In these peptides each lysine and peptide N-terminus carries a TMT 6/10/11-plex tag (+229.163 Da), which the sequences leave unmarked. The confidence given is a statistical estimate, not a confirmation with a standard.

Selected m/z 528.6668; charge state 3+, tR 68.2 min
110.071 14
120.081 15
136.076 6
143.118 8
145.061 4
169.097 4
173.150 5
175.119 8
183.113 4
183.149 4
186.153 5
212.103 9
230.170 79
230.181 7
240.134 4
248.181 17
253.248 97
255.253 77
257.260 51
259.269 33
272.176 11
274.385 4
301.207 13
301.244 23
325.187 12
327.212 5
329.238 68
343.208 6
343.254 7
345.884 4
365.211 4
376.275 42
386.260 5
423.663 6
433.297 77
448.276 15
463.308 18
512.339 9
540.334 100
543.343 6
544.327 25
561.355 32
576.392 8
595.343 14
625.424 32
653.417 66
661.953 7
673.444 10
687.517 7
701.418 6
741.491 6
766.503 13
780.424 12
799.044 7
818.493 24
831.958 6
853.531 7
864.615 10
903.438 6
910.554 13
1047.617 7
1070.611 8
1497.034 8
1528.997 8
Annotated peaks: 376.275 (y(1)), 433.297 (y(2)), 561.355 (y(3)), 818.493 (y(6)), 329.238 (b(1)), 540.334 (b(3)), 653.417 (b(4)), 766.503 (b(5)), 853.531 (b(6)), 910.554 (b(7)), 543.343 (y(3)-H2O), 544.327 (y(3)-NH3), 301.244 (a(1)), 512.339 (a(3)), 625.424 (a(4)), 145.061 (int SG), 212.103 (int PN), 325.187 (int PNL), 230.170 (intact tag)
Call: VPNLLSGLQGK
Conf.: 99%
Modified residues: only the fixed ones
Mass error: -1.7 ppm
Intensity explained: 52%
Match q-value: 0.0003
Protein: dynamin GTPase (KIW84_076234, A0A9D4ZZ61)
Position in protein: 304-314
Species: Pisum sativum
Order not fixed by the main ion series: P2-N3

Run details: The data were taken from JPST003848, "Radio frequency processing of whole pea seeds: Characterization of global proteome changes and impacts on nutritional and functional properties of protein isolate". Source species: Lathyrus oleraceus subsp. oleraceus. Sample details: material: seed protein isolate. enzyme=trypsin. Instrument: Q Exactive.